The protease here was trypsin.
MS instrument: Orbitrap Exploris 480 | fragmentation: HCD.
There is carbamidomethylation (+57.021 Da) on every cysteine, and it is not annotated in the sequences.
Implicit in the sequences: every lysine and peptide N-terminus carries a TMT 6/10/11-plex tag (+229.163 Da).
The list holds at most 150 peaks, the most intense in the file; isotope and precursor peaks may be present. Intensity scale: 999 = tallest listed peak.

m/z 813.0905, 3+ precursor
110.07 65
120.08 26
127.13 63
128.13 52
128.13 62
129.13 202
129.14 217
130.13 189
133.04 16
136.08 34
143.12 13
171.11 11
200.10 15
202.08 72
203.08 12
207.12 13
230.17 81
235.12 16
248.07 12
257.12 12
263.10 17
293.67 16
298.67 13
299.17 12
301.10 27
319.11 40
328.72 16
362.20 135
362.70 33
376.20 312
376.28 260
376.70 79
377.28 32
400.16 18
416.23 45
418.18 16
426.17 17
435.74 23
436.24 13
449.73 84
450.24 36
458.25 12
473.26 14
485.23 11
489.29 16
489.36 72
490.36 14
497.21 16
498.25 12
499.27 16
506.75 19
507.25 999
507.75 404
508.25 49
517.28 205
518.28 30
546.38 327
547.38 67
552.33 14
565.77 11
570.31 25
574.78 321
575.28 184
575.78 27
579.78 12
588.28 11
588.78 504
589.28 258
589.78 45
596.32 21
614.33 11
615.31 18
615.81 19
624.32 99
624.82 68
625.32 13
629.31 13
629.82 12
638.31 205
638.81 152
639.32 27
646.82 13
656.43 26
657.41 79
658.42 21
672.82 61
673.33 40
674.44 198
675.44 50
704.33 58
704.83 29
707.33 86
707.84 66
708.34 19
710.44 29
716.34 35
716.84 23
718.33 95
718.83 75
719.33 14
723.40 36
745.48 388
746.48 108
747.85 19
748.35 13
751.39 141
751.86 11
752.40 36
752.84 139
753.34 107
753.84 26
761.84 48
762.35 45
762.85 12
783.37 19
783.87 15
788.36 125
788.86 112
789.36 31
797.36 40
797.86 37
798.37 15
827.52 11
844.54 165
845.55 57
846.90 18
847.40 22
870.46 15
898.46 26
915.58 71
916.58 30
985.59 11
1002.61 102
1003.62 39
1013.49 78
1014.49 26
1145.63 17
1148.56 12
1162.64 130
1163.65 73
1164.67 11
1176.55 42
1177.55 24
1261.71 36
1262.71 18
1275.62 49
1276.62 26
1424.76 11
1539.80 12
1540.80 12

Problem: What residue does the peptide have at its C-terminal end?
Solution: Lysine, symbol K.

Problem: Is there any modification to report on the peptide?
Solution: No, none.

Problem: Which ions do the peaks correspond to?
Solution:
376.28  y1 +K
489.36  y2 +I
546.38  y3 +G
674.44  y4 +Q
745.48  y5 +A
844.54  y6 +V
915.58  y7 +A
1002.61  y8 +S
1162.64  y9 +C
1261.71  y10 +V
1424.76  y11 +Y
1539.80  y12 +D
416.23  b2 +GE
517.28  b3 +T
614.33  b4 +P
751.39  b5 +H
376.20  b5^2
898.46  b6 +F
449.73  b6^2
1013.49  b7 +D
507.25  b7^2
1176.55  b8 +Y
588.78  b8^2
1275.62  b9 +V
638.31  b9^2
718.33  b10^2 +C
761.84  b11^2 +S
797.36  b12^2 +A
846.90  b13^2 +V
656.43  y4-H2O
657.41  y4-NH3
827.52  y6-NH3
985.59  y8-NH3
1145.63  y9-NH3
499.27  b3-H2O
596.32  b4-H2O
498.25  b7-H2O^2
579.78  b8-H2O^2
629.31  b9-H2O^2
752.84  b11-H2O^2
788.36  b12-H2O^2
489.29  a3
723.40  a5
870.46  a6
1148.56  a8
143.12  int(AV-CO)
171.11  int(AV)
200.10  int(AQ)
207.12  int(PH-CO)
235.12  int(PH)
248.07  int(CS)
257.12  int(AQG)
263.10  int(FD)
299.17  int(VAQ)
301.10  int(CSA-H2O)
319.11  int(CSA)
400.16  int(HFD)
418.18  int(VCSA)
426.17  int(FDY)
110.07  immonium H
120.08  immonium F
133.04  immonium C(cam)
136.08  immonium Y
230.17  cleaved tag
127.13  tag reporter
128.13  tag reporter
128.13  tag reporter
129.13  tag reporter
129.14  tag reporter
130.13  tag reporter
376.70  b5^2 M+1
377.28  y1 M+1
450.24  b6^2 M+1
490.36  y2 M+1
507.75  b7^2 M+1
508.25  b7^2 M+2
518.28  b3 M+1
547.38  y3 M+1
589.28  b8^2 M+1
589.78  b8^2 M+2
629.82  b9-H2O^2 M+1
638.81  b9^2 M+1
639.32  b9^2 M+2
658.42  y4-NH3 M+1
675.44  y4 M+1
718.83  b10^2 M+1
719.33  b10^2 M+2
746.48  y5 M+1
752.40  b5 M+1
753.34  b11-H2O^2 M+1
753.84  b11-H2O^2 M+2
762.35  b11^2 M+1
762.85  b11^2 M+2
788.86  b12-H2O^2 M+1
789.36  b12-H2O^2 M+2
797.86  b12^2 M+1
798.37  b12^2 M+2
845.55  y6 M+1
847.40  b13^2 M+1
916.58  y7 M+1
1003.62  y8 M+1
1014.49  b7 M+1
1163.65  y9 M+1
1177.55  b8 M+1
1262.71  y10 M+1
1276.62  b9 M+1
1540.80  y12 M+1

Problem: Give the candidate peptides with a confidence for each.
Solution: {"GETPHFDYVCSAVAQGIK": "99%"}

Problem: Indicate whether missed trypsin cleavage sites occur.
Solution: No missed sites.